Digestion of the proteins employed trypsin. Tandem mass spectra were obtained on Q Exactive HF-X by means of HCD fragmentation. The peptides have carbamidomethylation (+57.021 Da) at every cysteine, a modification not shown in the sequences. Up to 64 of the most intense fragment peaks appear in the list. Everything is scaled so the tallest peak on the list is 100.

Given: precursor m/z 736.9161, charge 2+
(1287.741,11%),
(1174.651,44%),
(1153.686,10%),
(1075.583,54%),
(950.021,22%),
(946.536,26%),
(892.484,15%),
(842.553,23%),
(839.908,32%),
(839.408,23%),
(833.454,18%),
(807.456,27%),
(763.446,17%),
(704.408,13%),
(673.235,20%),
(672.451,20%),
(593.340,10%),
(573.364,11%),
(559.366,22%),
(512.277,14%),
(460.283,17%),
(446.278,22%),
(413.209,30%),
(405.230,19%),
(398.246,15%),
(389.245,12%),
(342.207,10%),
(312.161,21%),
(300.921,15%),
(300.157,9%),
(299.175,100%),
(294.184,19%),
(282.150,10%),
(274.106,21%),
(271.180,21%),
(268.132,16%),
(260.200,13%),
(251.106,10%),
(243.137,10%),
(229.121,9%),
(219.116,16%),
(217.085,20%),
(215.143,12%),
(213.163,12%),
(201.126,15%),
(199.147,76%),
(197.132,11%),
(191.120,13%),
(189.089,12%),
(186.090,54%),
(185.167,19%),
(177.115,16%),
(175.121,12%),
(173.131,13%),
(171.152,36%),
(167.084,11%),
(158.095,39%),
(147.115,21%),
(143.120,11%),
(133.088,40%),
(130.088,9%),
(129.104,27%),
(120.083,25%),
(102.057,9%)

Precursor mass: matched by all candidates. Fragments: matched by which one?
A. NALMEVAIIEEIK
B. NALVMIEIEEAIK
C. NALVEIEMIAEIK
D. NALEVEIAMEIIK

Answer: C

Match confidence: 99%
Fragment matches: 299.175 b3, 186.090 b2, 1075.583 y9, 1174.651 y10, 158.095 a2, 129.104 y1-H2O, 946.536 y8, 147.115 y1, 271.180 a3, 833.454 y7, 460.283 y4, 398.246 b4, 260.200 y2, 704.408 y6, 389.245 y3, 1287.741 y11, 573.364 y5, 342.207 LVE internal, 282.150 b3-NH3, 102.057 imm. E, 130.088 y1-NH3